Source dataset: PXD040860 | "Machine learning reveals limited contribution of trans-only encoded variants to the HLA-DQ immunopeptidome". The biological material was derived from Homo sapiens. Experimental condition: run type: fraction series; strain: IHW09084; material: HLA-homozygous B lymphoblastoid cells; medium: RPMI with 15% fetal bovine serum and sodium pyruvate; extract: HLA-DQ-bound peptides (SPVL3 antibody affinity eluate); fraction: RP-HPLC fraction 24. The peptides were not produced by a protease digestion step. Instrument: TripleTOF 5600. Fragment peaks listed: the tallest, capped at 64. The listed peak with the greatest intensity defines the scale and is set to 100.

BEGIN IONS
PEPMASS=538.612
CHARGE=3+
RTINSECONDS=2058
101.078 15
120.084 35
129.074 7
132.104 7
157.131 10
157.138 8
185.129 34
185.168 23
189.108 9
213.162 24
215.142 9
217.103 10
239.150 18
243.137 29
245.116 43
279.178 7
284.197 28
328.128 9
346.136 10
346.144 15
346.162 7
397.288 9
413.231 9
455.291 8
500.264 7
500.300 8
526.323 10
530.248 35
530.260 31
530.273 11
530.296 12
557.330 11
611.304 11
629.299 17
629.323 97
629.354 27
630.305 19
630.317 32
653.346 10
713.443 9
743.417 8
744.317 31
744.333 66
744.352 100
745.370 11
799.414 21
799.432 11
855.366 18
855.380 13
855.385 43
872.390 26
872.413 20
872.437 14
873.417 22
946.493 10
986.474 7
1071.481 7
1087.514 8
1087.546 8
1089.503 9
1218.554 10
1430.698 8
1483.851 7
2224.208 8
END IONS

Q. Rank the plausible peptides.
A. LAVLECLQDVREPE
Certainty: confident

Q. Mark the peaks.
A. a2 (157.131) | b2 (185.129) | y2 (245.116) | b3 (284.197) | int. LEC (346.144) | b4 (397.288) | b5 (526.323) | y4 (530.260) | y5-H2O (611.304) | b6 (629.323) | y6 (744.352) | y7-NH3 (855.385) | y7 (872.413) | y7 isotope (873.417) | y9-NH3 (1071.481)

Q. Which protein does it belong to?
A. Golgi apparatus protein 1 (GLG1, Q92896), residues 135 to 148.